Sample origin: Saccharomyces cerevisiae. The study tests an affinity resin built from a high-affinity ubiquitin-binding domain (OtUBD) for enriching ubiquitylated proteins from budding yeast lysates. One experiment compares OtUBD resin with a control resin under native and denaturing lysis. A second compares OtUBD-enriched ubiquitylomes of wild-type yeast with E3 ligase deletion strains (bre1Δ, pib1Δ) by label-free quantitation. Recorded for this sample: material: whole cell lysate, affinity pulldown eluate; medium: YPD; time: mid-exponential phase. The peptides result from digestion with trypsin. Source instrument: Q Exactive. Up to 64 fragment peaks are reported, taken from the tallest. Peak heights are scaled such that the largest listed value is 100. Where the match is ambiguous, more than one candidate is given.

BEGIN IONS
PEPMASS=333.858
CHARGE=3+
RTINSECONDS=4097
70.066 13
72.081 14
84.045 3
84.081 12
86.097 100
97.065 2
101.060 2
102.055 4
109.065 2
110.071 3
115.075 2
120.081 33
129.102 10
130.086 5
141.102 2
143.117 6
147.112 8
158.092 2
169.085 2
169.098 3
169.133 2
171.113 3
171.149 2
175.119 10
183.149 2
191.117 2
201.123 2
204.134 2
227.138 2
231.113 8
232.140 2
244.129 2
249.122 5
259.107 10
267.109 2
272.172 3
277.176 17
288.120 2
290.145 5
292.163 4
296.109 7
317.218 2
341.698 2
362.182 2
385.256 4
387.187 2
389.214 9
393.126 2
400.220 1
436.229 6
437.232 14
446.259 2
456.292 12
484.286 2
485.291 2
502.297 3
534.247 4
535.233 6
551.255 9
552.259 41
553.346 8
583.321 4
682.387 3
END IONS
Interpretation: FAVVHELGK
Confidence in the match: 0.99
Other candidates: none
Elemental formula: C47H74N12O12; Cleavages seen: 6 of 8; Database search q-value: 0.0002; Protein match: Regulator of V-ATPase in vacuolar membrane protein 1 (RAV1, P47104); Location: 438-446; Taxon: Saccharomyces cerevisiae; Measured neutral mass: 998.552 Da
Fragment annotation: immonium L/I at 86.097 | immonium F at 120.081 | immonium V at 72.081 | immonium K-NH3 at 84.081 | y1-H2O at 129.102 | y1 at 147.112 | int(AV-CO) at 143.117 | y1-NH3 at 130.086 | y5 at 583.321 | immonium E at 102.055 | y5 2+ at 292.163 | immonium E-H2O at 84.045 | y6 at 682.387 | immonium H at 110.071 | int(AV) at 171.113 | y6 2+ at 341.698 | a2 at 191.117 | y2 at 204.134 | y4 at 446.259 | y3 at 317.218 | int(HE) at 267.109